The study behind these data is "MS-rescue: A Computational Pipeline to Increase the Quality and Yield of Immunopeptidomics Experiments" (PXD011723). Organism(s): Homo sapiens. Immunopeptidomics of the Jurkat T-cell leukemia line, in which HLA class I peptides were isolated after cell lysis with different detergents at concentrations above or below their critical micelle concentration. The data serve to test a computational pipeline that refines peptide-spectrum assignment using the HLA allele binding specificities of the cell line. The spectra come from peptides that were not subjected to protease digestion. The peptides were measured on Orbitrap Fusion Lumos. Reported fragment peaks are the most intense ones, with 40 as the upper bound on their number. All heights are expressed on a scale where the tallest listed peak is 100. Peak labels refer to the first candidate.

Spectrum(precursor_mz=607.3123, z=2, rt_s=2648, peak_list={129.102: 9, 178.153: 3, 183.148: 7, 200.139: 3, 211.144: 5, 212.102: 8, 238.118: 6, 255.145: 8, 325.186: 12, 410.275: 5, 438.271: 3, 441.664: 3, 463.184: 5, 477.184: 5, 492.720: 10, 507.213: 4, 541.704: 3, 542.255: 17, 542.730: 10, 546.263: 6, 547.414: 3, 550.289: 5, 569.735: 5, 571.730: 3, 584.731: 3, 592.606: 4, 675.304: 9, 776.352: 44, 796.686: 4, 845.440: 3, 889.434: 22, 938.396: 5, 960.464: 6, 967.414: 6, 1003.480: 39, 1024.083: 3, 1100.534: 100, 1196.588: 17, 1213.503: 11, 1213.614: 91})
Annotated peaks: y4 546.263 | y5 675.304 | y6 776.352 | y7 889.434 | y8 1003.480 | y9 1100.534 | b2 211.144 | b3 325.186 | b4 438.271 | y9-NH3 2+ 542.255 | a2 183.148 | a4 410.275 | p 1213.614 | PN internal 212.102
Sequence: LPNLTEEQRN
Est. probability: 0.99
PTMs: none
Monoisotopic mass: 1212.6099 Da
Share of listed intensity explained: 71%
Protein: Immunoglobulin G-binding protein A (spa, P38507)
Protein positions: 288-297
Taxon: Staphylococcus aureus
Observed mass: 1212.610 Da